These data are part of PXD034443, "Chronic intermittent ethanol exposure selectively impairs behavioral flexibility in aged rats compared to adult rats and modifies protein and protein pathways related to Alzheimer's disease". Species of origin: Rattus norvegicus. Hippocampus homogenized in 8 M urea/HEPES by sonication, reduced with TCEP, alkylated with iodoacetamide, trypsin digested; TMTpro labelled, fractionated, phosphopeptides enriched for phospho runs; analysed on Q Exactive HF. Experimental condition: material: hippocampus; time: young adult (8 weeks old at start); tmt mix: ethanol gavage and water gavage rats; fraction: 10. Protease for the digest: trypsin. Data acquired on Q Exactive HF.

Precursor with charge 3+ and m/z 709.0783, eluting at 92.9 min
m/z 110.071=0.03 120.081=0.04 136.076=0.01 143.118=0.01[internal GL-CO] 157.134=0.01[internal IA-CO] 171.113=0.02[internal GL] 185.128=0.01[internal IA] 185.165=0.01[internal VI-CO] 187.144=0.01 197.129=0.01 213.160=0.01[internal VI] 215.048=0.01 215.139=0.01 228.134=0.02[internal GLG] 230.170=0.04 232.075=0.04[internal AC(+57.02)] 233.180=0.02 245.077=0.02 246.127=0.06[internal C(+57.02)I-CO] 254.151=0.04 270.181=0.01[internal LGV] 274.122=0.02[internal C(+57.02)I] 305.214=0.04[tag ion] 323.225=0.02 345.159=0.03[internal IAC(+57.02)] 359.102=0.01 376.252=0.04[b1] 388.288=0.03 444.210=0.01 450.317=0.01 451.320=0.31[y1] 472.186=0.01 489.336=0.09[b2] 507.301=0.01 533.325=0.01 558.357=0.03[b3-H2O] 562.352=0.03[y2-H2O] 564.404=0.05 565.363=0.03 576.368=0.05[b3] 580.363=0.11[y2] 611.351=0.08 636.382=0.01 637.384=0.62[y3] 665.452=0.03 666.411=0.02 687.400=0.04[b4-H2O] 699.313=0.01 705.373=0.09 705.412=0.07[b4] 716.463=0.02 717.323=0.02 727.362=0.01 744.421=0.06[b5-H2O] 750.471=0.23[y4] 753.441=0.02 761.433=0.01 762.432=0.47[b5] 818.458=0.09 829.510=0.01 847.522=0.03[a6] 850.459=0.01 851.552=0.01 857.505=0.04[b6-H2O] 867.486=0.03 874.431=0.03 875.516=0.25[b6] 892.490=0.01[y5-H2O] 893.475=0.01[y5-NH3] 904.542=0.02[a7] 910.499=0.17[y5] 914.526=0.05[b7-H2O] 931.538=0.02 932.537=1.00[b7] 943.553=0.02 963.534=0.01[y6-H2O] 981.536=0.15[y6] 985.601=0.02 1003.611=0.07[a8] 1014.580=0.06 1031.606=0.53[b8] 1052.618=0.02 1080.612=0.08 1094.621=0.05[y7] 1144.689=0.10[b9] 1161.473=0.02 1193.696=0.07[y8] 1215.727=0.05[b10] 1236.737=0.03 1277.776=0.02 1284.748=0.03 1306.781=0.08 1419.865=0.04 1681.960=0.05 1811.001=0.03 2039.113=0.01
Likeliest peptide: (+304.21)-ALSEGLGVIAC(+57.02)IGEK(+304.21), probability 99%
Modifications: a TMTpro tag on the N-terminus, carbamidomethylation on C11 and a TMTpro tag on K15
Molecular formula: C81[13C]14H163N19[15N]4O28S
Theoretical neutral mass: 2124.2110 Da
Share of listed intensity explained: 78%
Bond coverage: 14 of 14
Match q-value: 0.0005
Measured neutral mass: 2124.213 Da
Specificity: one end was not made by the enzyme
Order not fixed by the main ion series: none